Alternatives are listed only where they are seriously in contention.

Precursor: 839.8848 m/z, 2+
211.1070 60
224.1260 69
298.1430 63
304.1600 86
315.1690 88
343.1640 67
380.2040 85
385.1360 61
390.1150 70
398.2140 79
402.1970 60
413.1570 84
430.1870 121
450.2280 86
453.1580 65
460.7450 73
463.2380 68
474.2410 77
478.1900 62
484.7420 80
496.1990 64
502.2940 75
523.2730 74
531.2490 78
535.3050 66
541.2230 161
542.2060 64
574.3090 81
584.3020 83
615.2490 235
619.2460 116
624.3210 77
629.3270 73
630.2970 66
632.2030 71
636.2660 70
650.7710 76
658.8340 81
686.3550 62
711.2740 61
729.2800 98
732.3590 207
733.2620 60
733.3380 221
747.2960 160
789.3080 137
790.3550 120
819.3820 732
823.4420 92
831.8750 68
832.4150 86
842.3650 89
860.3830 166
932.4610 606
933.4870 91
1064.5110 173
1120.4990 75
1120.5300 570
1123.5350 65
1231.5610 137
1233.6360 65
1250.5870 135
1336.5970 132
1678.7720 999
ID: VDQSEGMLSDDVVER (confidence 99%)
Modifications: none
Chemical formula: C67H111N19O29S
Calculated monoisotopic mass: 1677.7516 Da
Matched intensity: 44%
Backbone bonds with an ion: 9 of 14
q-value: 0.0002
Annotation: 304.16 y2 | 502.29 y4 | 732.36 y6 | 819.38 y7 | 932.46 y8 | 1120.53 y10 | 1336.60 y12 | 790.36 y14²⁺ | 343.16 b3 | 430.19 b4 | 747.30 b7 | 860.38 b8 | 1231.56 y11-H2O | 541.22 b5-H2O | 542.21 b5-NH3 | 729.28 b7-H2O | 842.37 b8-H2O | 315.17 a3 | 402.20 a4

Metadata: Sample from Nicotiana benthamiana. Agroinfiltrated leaves; biotin 200 µM for 6 h; RIPA lysis, desalting, streptavidin bead enrichment, on-bead trypsin digestion; nanoElute 2 with timsTOF Pro 2, DDA. Anti-Flag immunoprecipitation runs on Q Exactive Plus. Experimental condition: material: leaf; treatment: TurboID-EYFP-p14 (bait); extract: streptavidin enrichment of biotinylated proteins; dose: 200 µM biotin; time: 40 h post-infiltration plus 6 h biotin; method: timsTOF Pro 2, DDA. The peptides result from digestion with trypsin.